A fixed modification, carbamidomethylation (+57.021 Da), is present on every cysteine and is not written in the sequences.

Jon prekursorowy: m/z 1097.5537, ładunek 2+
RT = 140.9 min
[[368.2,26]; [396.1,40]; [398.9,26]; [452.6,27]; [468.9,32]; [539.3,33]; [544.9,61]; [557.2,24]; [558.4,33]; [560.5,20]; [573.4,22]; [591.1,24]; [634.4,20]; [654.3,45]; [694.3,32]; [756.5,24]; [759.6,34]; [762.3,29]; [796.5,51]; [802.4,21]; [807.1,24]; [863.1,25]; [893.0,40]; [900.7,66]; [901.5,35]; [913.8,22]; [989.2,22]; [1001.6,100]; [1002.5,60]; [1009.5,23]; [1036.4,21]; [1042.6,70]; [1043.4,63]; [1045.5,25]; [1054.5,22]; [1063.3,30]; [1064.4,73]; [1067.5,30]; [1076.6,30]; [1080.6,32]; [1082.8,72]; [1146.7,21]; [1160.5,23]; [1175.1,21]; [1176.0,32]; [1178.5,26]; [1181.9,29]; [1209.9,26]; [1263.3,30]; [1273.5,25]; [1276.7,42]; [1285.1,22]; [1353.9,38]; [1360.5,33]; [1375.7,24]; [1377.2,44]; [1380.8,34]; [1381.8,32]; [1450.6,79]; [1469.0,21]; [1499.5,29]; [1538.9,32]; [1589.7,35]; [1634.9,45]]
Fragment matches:
* 558.4 = y4
* 900.7 = y8
* 1001.6 = y9 +T
* 1375.7 = y12 +NFI
* 1538.9 = y13 +Y
* 1080.6 = b10
* 802.4 = b8-NH3
* 1276.7 = b12-H2O
* 1002.5 = y9+i
Likeliest peptide: NGAGIENYNFITTAGLKYTF
Estimated confidence: strong, 90%
Alternative assignments: none close
Molecular formula: C101H148N24O31
Monoisotopic mass: 2193.0742 Da
Bonds covered: 6 of 19
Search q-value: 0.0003
Protein: Protease 7 (ompT, P58603)
Location: 298-317
Order not fixed by the main ion series: N1-N7, N9-F10, T13-L16, K17-F20

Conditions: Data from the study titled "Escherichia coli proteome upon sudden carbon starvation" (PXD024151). The specimen is from Escherichia coli. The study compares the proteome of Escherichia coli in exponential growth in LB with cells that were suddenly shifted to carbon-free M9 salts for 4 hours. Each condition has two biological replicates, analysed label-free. Experimental condition: material: cells. Digest: trypsin. Acquisition details: instrument LTQ Orbitrap Elite, fragmentation CID. Fragment m/z values are accurate only to about 0.5.